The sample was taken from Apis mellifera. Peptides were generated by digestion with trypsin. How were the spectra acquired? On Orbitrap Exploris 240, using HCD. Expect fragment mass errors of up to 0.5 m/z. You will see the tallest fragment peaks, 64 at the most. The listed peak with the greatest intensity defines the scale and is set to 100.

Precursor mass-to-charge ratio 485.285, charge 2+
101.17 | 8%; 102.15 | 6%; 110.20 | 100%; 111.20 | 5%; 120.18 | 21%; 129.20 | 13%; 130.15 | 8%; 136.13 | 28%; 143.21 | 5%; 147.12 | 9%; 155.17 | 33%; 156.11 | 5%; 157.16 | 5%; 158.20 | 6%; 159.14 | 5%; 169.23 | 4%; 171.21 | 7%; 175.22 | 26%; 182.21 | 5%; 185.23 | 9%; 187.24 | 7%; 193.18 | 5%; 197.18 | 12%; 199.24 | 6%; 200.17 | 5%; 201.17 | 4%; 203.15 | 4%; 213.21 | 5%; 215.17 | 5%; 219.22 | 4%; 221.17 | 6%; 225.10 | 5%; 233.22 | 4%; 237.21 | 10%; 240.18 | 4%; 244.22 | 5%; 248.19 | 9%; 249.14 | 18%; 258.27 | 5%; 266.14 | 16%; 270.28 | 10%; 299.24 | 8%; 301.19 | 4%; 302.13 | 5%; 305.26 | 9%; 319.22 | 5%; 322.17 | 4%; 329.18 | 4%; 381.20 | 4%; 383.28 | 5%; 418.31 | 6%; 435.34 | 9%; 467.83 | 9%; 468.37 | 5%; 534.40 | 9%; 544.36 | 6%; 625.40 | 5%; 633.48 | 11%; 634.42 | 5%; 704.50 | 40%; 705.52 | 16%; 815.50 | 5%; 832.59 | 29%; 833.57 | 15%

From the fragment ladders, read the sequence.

For precursor m/z 485.285 and charge 2+: neutral mass 968.555 Da.

y series from the C-terminal end, starting value H2O + H+ (19.018):
y1 175.22: +156.20 = R
y2 322.17: +146.95 = F
y3 435.34: +113.17 = L/I
y4 534.40: +99.06 = V
y5 633.48: +99.08 = V
y6 704.50: +71.02 = A
y7 832.59: +128.09 = K/Q
Beyond the last y ion, up to the whole peptide (MH+): 136.97 = H

The peptide HQAVVLFR is the match, with a theoretical mass of 968.556 Da. The ladders do not distinguish L from I or K from Q.

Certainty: 0.99
Annotation: F immonium (120.18), y1-H2O (157.16), y1-NH3 (158.20), y1 (175.22), b2-H2O (248.19), b2-NH3 (249.14), b2 (266.14), y2-NH3 (305.26), b3-H2O (319.22), y2 (322.17), y3 (435.34), y4 (534.40), y5 (633.48), y5 iso1 (634.42), y6 (704.50), y6 iso1 (705.52), y7-NH3 (815.50), y7 (832.59), y7 iso1 (833.57)